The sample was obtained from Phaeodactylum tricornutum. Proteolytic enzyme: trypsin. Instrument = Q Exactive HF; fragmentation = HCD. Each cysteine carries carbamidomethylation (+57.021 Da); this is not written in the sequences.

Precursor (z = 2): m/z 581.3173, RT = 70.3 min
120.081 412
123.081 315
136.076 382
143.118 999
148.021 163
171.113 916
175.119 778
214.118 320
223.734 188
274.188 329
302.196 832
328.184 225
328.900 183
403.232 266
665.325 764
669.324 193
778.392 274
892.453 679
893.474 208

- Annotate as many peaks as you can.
  * 120.081 = imm F
* 143.118 = a2
* 171.113 = b2
* 175.119 = y1
* 214.118 = int VN
* 274.188 = y2
* 403.232 = y3
* 665.325 = y5
* 892.453 = y7

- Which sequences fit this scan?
  VAVNIFDEVR
Match probability: 0.99

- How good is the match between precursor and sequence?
  m/z (calc) = 581.3168; error = +0.9 ppm.

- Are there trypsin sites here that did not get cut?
  Zero.